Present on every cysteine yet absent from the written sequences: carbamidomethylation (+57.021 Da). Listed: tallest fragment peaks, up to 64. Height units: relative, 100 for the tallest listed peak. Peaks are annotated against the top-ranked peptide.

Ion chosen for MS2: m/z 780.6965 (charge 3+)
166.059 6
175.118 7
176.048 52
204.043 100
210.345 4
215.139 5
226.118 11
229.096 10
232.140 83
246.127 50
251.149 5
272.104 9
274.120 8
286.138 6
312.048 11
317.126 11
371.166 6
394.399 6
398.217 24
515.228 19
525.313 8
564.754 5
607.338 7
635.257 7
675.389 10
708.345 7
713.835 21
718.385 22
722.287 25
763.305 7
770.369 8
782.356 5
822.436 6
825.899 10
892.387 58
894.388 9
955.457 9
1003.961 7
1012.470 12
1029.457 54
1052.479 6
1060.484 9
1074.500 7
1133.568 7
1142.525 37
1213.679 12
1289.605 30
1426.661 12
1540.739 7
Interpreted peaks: 175.12 is y1, 176.05 is a1, 204.04 is b1, 232.14 is y2, 251.15 is internal-LH, 317.13 is b2, 371.17 is internal-NQQ, 398.22 is internal-LHF, 515.23 is y9^2, 635.26 is y5, 713.84 is y12^2, 722.29 is y6, 770.37 is y13^2, 825.90 is y14-17^2, 892.39 is y8, 955.46 is y16^2, 1003.96 is y17-17^2, 1012.47 is y17^2, 1029.46 is y9, 1142.53 is y10, 1289.61 is y11, 1426.66 is y12
Top candidate: (+43.01)-CLNNQQLHFLHIGSCQDGR (confidence 0.99)
PTMs: carbamylation on the N-terminus | Formula: C96H150N34O31S2 | Error: +1.2 ppm | Matched intensity: 70% | Source protein: Complement component C6 (C6, P13671) | Location: 823-841 | Taxon: Homo sapiens | Order not fixed by the main ion series: N4-Q6, I12-G13, C15-D17

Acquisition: The sample originates from Homo sapiens. Experimental condition: material: lung tissue; clinical group: adjacent non-tumor lung; method: label-free LC-MS/MS, Q Exactive, basic reversed-phase fractionation; fraction: bRPLC fraction 05. The digest was prepared with trypsin. For these spectra the fragmentation method was HCD.